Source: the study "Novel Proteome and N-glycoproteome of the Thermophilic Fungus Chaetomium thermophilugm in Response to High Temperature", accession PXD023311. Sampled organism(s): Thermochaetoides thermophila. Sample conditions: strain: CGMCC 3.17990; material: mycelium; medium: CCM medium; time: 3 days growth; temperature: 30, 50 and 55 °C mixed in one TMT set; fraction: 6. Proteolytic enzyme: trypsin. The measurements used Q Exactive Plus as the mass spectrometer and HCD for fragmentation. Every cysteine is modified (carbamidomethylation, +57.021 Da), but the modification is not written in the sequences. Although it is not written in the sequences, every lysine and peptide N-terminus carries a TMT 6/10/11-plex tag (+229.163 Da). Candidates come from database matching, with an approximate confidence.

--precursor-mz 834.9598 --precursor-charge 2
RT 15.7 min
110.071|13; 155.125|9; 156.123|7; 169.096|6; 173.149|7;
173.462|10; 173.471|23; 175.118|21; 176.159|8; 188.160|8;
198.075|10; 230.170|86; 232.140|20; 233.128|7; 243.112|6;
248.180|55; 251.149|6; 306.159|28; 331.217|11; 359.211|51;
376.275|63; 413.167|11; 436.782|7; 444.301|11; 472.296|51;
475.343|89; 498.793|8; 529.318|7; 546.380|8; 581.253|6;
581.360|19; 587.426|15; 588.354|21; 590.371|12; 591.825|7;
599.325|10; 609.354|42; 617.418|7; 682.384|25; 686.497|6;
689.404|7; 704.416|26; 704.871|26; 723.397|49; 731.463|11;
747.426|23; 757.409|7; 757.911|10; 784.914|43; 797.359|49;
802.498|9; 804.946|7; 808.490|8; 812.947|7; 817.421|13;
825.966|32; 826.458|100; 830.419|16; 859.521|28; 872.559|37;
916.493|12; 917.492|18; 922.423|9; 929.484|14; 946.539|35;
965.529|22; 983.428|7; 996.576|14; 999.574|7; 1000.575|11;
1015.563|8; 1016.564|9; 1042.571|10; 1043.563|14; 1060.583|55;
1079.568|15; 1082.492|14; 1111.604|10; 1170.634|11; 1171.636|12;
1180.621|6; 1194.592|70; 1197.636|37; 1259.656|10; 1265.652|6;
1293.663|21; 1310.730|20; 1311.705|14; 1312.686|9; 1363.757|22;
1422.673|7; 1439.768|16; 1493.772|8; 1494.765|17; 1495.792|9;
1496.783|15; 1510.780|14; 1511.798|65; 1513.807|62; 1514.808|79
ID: ELHNIENDVK
Certainty: fairly confident
Formula: C67[13C]8H123N17[15N]2O23
Share of listed intensity explained: 46%
Cleavages seen: 8 of 9
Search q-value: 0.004
Protein: V-type proton ATPase subunit C (CTHT_0059350, G0SEQ7)
Species: Chaetomium thermophilum
Order not fixed by the main ion series: I5-E6
Explained peaks: [(376.28, "y_1"), (475.34, "y_2"), (590.37, "y_3"), (704.42, "y_4"), (946.54, "y_6"), (1060.58, "y_7"), (1197.64, "y_8"), (599.33, "y_8++"), (1310.73, "y_9"), (359.21, "b_1"), (472.30, "b_2"), (609.35, "b_3"), (723.40, "b_4"), (965.53, "b_6"), (1079.57, "b_7"), (1194.59, "b_8"), (1293.66, "b_9"), (1042.57, "y_7-H2O"), (1043.56, "y_7-NH3"), (1180.62, "y_8-NH3"), (331.22, "a_1"), (444.30, "a_2"), (581.36, "a_3"), (825.97, "prec-H2O++"), (826.46, "prec-NH3++"), (251.15, "internal LH"), (110.07, "Imm-H"), (230.17, "tag ion")]